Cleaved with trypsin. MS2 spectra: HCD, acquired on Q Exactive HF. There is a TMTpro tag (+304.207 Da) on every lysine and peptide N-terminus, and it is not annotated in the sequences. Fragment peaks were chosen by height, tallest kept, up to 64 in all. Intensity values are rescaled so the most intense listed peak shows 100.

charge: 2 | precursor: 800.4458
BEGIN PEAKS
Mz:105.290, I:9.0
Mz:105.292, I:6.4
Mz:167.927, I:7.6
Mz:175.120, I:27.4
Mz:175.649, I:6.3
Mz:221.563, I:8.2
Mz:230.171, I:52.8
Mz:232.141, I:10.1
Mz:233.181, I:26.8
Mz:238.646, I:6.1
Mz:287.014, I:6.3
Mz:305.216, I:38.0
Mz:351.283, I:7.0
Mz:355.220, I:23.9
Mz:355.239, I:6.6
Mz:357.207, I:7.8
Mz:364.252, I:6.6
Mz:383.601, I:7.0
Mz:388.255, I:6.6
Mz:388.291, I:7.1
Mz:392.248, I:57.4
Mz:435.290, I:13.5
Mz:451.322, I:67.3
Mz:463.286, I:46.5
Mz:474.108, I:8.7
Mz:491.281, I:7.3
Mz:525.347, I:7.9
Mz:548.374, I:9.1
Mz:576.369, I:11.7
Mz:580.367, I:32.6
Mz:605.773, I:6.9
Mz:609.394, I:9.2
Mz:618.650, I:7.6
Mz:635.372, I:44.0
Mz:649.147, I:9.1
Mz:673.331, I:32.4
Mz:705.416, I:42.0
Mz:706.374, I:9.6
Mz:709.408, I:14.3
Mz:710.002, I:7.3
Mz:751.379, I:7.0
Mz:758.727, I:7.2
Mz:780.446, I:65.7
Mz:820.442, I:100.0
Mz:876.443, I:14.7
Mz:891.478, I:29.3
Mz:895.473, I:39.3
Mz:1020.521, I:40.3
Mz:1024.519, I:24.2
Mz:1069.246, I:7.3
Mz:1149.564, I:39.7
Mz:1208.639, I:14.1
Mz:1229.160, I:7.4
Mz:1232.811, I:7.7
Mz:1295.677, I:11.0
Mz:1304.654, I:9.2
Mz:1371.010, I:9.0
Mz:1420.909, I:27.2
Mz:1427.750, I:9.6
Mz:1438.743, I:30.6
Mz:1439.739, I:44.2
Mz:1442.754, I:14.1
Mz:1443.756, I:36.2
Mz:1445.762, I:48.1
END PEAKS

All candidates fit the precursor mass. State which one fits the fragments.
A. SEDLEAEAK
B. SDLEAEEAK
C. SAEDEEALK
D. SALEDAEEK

SALEDAEEK, option D. The b and y ions that match come to 4 for A, 6 for B, 5 for C and 15 for D.

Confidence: 99%
Peak annotations: 305.216 = whole tag; 364.252 = a1; 392.248 = b1; 435.290 = a2; 451.322 = y1; 463.286 = b2; 548.374 = a3; 576.369 = b3; 580.367 = y2; 705.416 = b4; 709.408 = y3; 780.446 = y4; 820.442 = b5; 891.478 = b6; 895.473 = y5; 1020.521 = b7; 1024.519 = y6; 1149.564 = b8; 1208.639 = y8